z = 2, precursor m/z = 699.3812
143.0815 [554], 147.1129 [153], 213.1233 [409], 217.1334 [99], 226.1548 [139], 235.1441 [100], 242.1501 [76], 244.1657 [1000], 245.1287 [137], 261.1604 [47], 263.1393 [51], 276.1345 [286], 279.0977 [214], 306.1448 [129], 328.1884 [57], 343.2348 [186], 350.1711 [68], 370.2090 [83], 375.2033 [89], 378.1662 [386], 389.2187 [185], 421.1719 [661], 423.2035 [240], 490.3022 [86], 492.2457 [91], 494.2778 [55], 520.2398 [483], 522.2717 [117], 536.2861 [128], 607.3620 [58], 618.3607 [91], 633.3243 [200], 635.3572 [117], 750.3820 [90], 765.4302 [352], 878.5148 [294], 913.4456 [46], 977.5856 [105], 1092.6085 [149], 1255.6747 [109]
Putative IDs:
* [Carbamyl]-VYDVIFQFVPK [0.90]
Mods: carbamylation on the N-terminus
Chemical formula: C69H100N14O17
Intensity explained: 82%
Backbone bonds with an ion: 10 of 10
Measured neutral mass: 1396.748 Da
Order not shown by the fragments: none
Identified fragments: {"244.1657": "y2", "421.1719": "b3", "143.0815": "b1", "520.2398": "b4", "378.1662": "int YDV", "765.4302": "y6", "878.5148": "y7", "276.1345": "int FQ", "423.2035": "int FQF", "279.0977": "int YD", "633.3243": "b5", "343.2348": "y3", "389.2187": "int IFQ", "147.1129": "y1", "1092.6085": "y9", "226.1548": "y2-H2O", "306.1448": "b2", "536.2861": "int IFQF", "522.2717": "int FQFV", "1255.6747": "y10", "977.5856": "y8", "618.3607": "y5", "492.2457": "a4", "375.2033": "int QFV", "490.3022": "y4", "328.1884": "int DVI", "261.1604": "int IF"}

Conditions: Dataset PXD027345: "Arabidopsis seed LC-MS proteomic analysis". Organism: Arabidopsis thaliana. Conditions of this sample: strain: Columbia-0; material: germinating seeds; genotype: wild type; extract: total protein, chloroform/methanol precipitation, tryptic digest. The protease used was trypsin. Fragmentation was carried out by HCD, with Q Exactive HF as the instrument.